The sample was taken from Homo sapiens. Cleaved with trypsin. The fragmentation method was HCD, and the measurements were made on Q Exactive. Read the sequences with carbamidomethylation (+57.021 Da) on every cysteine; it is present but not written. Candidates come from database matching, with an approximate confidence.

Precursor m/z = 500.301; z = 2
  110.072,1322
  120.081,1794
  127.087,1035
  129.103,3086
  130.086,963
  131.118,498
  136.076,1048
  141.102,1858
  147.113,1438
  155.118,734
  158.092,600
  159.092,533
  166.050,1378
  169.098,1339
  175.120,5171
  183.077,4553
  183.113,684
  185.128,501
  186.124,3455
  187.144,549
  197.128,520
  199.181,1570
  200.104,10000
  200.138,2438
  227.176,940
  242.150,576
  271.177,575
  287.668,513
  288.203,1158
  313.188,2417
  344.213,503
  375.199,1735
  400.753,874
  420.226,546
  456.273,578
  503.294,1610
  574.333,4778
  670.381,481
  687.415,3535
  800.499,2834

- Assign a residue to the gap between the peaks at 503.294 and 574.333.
  The peaks are 71.039 apart, matching alanine (A) with residue mass 71.037.

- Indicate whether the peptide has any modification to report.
  Nope.

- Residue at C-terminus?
  Arginine, written R.

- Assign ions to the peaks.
  y1 +R at 175.12 | y3 +AE at 375.20 | y4 +K at 503.29 | y5 +A at 574.33 | y5(2+) at 287.67 | y6 +L at 687.42 | y6(2+) at 344.21 | y7 +L at 800.50 | y7(2+) at 400.75 | b2 +AQ at 200.10 | b3 +L at 313.19 | y1-NH3 at 158.09 | y6-NH3 at 670.38 | y8-NH3(2+) at 456.27 | b2-NH3 at 183.08 | int. LA at 185.13 | int. LL-CO at 199.18 | int. AK at 200.14 | int. LL at 227.18 | int. QL at 242.15 | int. AKA at 271.18

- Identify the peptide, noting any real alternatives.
  1. AQLLAKAER (0.99)

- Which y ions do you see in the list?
  y1, y3, y4, y5, y6 and y7.